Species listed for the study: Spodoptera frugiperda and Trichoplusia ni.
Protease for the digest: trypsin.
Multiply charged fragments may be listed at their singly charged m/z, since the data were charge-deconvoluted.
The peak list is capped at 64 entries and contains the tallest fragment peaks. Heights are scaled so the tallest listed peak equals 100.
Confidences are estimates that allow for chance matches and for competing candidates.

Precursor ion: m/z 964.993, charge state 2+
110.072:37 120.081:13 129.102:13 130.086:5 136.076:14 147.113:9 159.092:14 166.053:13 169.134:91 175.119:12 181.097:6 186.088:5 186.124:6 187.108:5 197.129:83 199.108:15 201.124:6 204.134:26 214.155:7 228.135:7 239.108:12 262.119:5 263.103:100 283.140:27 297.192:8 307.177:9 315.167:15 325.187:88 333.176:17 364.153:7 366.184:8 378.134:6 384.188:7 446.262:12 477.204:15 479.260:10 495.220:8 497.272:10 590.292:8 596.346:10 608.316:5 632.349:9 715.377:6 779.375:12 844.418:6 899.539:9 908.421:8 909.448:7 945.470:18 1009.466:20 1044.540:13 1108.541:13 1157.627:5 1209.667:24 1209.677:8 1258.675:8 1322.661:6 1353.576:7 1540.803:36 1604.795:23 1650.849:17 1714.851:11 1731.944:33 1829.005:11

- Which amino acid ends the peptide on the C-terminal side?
  Residue: lysine (K).

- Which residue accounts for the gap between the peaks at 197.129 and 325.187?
  gap=128.058; residue=glutamine (Q); residue mass=128.059

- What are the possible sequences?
  PVQPGQTLVTEM(+15.99)WLEGK [confident, 98%]

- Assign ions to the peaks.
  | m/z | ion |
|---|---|
| 129.102 | y1-H2O |
| 130.086 | y1-NH3 |
| 147.113 | y1 |
| 159.092 | imm. W |
| 169.134 | a2 |
| 186.088 | int(GQ) |
| 186.124 | y2-H2O |
| 187.108 | y2-NH3 |
| 197.129 | b2 |
| 201.124 | int(VT) |
| 204.134 | y2 |
| 228.135 | int(VQ) |
| 283.140 | int(QPG) |
| 297.192 | a3 |
| 307.177 | b3-H2O |
| 315.167 | y3-H2O |
| 325.187 | b3 |
| 333.176 | y3 |
| 378.134 | int(TEM(+15.99)) |
| 384.188 | int(PGQT) |
| 446.262 | y4 |
| 477.204 | int(VTEM(+15.99)) |
| 479.260 | b5 |
| 497.272 | int(PGQTL) |
| 590.292 | b6-NH3 |
| 632.349 | y5 |
| 715.377 | y6-CH4SO |
| 779.375 | y6 |
| 844.418 | y7-CH4SO |
| 908.421 | y7 |
| 945.470 | y8-CH4SO |
| 1009.466 | y8 |
| 1044.540 | y9-CH4SO |
| 1108.541 | y9 |
| 1157.627 | y10-CH4SO |
| 1258.675 | y11-CH4SO |
| 1322.661 | y11 |
| 1540.803 | y14-CH4SO |
| 1604.795 | y14 |
| 1714.851 | y15-H2O |

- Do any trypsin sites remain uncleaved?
  No, none.

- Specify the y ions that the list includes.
  y1, y2, y3, y4, y5, y6, y7, y8, y9, y11 and y14.

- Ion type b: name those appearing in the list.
  b2, b3 and b5.

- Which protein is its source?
  Peroxisomal multifunctional enzyme type 2 (LOC118265656, A0A9R0CZG3, Spodoptera frugiperda), residues 549 to 565; the same sequence is also encoded elsewhere (other genes: 1).